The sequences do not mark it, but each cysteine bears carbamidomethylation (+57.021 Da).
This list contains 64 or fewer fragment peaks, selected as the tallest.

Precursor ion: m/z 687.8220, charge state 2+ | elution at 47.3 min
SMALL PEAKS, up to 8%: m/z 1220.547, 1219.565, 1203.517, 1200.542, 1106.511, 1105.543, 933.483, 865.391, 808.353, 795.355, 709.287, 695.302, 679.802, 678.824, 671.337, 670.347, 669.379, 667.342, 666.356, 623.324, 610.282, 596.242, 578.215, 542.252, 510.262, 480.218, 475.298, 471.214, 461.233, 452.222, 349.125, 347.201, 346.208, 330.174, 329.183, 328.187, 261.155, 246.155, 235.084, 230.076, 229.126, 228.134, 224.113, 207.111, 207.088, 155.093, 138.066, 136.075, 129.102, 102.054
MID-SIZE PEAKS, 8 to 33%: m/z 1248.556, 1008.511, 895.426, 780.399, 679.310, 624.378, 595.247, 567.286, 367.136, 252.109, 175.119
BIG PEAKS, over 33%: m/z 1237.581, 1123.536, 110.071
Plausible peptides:
- HNDLDNVGYTAR (prob. 0.99)
Monoisotopic mass: 1373.6324 Da
Error: -2.1 ppm
Matched intensity: 79%
Bonds covered: 11 of 11
Precursor neutral mass: 1373.629 Da
Residues the ladder does not order: none
Assigned peaks: {"imm(H)": 110.071, "imm(Y)": 136.075, "y(1)": 175.119, "a(2)": 224.113, "y(2)-17": 229.126, "int(ND)": 230.076, "b(2)-17": 235.084, "y(2)": 246.155, "b(2)": 252.109, "y(3)-17": 330.174, "y(3)": 347.201, "b(3)-18": 349.125, "b(3)": 367.136, "a(4)": 452.222, "b(4)": 480.218, "y(4)": 510.262, "y(5)": 567.286, "b(5)-17": 578.215, "b(5)": 595.247, "y(11)-18^2+": 610.282, "y(6)": 666.356, "precursor-18^2+": 678.824, "precursor-17^2+": 679.310, "b(6)": 709.287, "y(7)": 780.399, "b(7)": 808.353, "y(8)": 895.426, "y(9)": 1008.511, "y(10)-17": 1106.511, "y(10)": 1123.536, "y(11)-18": 1219.565, "y(11)-17": 1220.547, "y(11)": 1237.581}

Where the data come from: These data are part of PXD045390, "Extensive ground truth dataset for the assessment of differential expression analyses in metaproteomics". The digestion used trypsin. The instrument in this experiment was Orbitrap Exploris 480; ions were fragmented by HCD.